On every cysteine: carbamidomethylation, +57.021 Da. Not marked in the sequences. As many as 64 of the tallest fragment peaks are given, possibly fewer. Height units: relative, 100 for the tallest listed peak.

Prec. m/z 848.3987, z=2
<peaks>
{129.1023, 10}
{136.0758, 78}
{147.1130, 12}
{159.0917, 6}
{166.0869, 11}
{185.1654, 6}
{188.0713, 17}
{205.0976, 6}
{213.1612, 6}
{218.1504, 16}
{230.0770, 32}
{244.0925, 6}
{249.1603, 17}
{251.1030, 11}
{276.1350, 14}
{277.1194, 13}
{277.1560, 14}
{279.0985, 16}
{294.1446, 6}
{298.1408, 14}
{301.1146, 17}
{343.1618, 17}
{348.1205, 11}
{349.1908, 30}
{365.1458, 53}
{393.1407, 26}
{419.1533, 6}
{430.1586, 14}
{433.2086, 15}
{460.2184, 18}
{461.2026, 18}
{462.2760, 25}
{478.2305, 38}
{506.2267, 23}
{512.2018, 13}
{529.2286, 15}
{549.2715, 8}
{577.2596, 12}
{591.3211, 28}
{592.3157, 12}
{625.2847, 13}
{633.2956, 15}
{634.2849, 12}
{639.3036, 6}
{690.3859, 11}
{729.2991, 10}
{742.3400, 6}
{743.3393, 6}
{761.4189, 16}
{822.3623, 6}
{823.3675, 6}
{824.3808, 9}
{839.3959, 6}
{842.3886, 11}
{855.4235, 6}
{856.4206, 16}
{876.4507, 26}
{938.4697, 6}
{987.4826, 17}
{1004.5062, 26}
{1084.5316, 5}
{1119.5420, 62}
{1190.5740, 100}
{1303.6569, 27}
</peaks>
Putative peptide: GGDYLADQDAVEIMAK
Conf.: confident, 99%
Explained intensity: 67% | Bond coverage: 13 of 15 | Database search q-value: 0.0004 | Measured neutral mass: 1694.783 Da
Matched peaks: 1190.5740 [y11] | 136.0758 [imm. Y] | 1119.5420 [y10] | 365.1458 [a4] | 478.2305 [a5] | 230.0770 [b3] | 349.1908 [y3] | 591.3211 [y5] | 1303.6569 [y12] | 393.1407 [b4] | 876.4507 [y8] | 1004.5062 [y9] | 462.2760 [y4] | 506.2267 [b5] | 987.4826 [y9-NH3] | 249.1603 [int(YL-CO)] | 761.4189 [y7] | 279.0985 [int(DY)] | 218.1504 [y2] | 430.1586 [int(ADQD)] | 277.1560 [int(YL)] | 577.2596 [b6] | 147.1130 [y1] | 251.1030 [int(DY-CO)] | 690.3859 [y6] | 129.1023 [y1-H2O] | 549.2715 [a6] | 244.0925 [int(DQ)] | 839.3959 [p-H2O²⁺]

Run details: The protein sample was treated with trypsin for digestion. Instrument: Q Exactive (fragmentation by HCD).